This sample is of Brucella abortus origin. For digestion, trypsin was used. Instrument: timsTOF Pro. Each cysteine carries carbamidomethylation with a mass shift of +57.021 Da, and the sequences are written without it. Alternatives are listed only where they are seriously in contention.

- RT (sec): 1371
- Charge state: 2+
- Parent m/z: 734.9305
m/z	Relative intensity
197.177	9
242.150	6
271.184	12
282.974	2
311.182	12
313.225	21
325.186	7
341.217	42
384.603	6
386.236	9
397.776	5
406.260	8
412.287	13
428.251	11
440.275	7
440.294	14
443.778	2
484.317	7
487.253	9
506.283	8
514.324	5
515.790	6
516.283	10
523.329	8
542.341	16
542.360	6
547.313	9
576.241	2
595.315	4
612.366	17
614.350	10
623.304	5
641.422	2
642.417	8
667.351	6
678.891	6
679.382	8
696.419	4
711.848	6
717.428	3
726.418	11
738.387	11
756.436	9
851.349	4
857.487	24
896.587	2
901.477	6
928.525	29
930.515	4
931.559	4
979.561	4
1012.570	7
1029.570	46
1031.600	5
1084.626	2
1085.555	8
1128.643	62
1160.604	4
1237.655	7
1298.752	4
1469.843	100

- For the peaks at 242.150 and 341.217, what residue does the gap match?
  The two peaks differ by 99.067; this matches valine (V), residue mass 99.068.

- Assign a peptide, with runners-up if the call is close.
  LGAVVTATDVRPAAK
Assignment confidence: 0.99

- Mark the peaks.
  242.150: b3
313.225: a4
341.217: b4
386.236: y4
440.294: b5
506.283: y10-H2O++
523.329: b6-H2O
542.341: y5
612.366: b7
614.350: y12++
726.418: parent-NH3++
756.436: y7
857.487: y8
928.525: y9
1029.570: y10
1128.643: y11
1298.752: y13

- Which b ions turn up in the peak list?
  b3, b4, b5 and b7.

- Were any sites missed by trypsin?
  None were missed.

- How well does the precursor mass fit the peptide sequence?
  The computed m/z is 734.9277; the error is therefore +3.8 ppm.

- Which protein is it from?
  NAD(P) transhydrogenase subunit alpha part 1 (pntA, Q579I9), residues 189 to 203.